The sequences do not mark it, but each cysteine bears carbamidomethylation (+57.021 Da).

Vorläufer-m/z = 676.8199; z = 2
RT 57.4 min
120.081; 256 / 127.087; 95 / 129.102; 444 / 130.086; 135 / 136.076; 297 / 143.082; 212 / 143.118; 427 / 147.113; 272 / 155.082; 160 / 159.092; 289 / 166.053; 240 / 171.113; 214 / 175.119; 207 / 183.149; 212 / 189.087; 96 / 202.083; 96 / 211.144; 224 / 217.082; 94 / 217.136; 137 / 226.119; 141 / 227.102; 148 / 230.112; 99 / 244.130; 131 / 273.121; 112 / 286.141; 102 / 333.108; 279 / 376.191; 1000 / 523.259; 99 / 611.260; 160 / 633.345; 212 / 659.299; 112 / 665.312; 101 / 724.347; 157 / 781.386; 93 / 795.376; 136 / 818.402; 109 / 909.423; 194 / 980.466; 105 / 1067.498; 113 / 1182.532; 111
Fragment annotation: 120.08: F immonium, 143.12: a2, 171.11: b2, 175.12: y1, 273.12: int(SAN), 286.14: b3, 611.26: y4, 724.35: y5, 795.38: y6, 909.42: y7, 980.47: y8, 1067.50: y9, 1182.53: y10
Suggested sequence: GLDSANAIEFCR - near certain, 99%
Mods: only the fixed ones
Mass error: +4.6 ppm
Matched intensity: 29%
Cleavages seen: 8 of 11
Neutral mass: 1351.625 Da
Residues whose order the peaks leave open: G1-L2, E9-C11

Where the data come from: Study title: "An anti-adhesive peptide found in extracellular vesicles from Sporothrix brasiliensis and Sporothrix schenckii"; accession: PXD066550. The sample is from Sporothrix sp. Extracellular vesicles were isolated from two sporotrichosis agents, Sporothrix brasiliensis and Sporothrix schenckii, grown on solid medium, and their protein cargo was characterised by label-free proteomics to find shared and species-specific components. Three biological replicates per species were run, mostly in technical duplicate. Digestion protease: trypsin. Measured on Orbitrap Exploris 480 (HCD).